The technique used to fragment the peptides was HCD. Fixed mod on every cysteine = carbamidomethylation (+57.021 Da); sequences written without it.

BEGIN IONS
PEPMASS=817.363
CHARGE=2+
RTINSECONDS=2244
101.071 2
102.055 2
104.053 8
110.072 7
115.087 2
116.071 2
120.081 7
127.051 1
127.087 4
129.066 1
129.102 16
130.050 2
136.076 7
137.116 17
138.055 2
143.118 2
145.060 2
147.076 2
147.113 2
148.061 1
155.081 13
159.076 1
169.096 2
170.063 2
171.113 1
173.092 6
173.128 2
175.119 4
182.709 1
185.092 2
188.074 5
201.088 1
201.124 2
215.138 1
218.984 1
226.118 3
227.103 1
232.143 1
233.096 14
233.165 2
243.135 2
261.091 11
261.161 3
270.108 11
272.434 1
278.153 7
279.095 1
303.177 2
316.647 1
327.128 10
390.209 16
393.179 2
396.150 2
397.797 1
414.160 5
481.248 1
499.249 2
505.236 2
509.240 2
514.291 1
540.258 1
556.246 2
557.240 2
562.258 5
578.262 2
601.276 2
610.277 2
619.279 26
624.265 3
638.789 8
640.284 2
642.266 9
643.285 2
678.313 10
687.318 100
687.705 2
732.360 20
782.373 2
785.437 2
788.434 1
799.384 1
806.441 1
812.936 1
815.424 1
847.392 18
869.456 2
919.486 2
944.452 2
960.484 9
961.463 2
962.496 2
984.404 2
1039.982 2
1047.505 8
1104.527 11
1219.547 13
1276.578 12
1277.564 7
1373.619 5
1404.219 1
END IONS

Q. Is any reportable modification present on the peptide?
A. Yes, the following: deamidation on N5.

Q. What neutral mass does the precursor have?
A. Multiplying (m/z − 1.00728) by 2 gives a neutral mass of 1632.711 Da.

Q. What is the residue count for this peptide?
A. A total of 17 residues.

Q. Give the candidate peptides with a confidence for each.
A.
1. MEPGN(deam)GSLDLGGDSAGR - 0.99

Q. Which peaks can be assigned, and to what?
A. 175.119 -> y1, 232.143 -> y2, 303.177 -> y3, 390.209 -> y4, 505.236 -> y5, 562.258 -> y6, 619.279 -> y7, 732.360 -> y8, 847.392 -> y9, 960.484 -> y10, 1047.505 -> y11, 1104.527 -> y12, 1219.547 -> y13, 610.277 -> y13++, 1276.578 -> y14, 638.789 -> y14++, 1373.619 -> y15, 687.318 -> y15++, 261.091 -> b2, 601.276 -> y7-H2O, 678.313 -> y15-H2O++, 233.096 -> a2, 101.071 -> internal AG-CO, 127.051 -> internal GS-H2O, 127.087 -> internal PG-CO, 129.066 -> internal AG, 143.118 -> internal LG-CO, 145.060 -> internal GS, 155.081 -> internal PG, 159.076 -> internal SA, 171.113 -> internal LG, 173.128 -> internal SL-CO, 201.124 -> internal SL, 227.103 -> internal EP, 270.108 -> internal PGN(deam), 327.128 -> internal PGN(deam)G, 414.160 -> internal PGN(deam)GS, 102.055 -> imm. E, 104.053 -> imm. M

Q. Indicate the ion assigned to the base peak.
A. The signal at m/z 687.318 corresponds to y15++, namely the last 15 residues (PGNGSLDLGGDSAGR), charge 2+.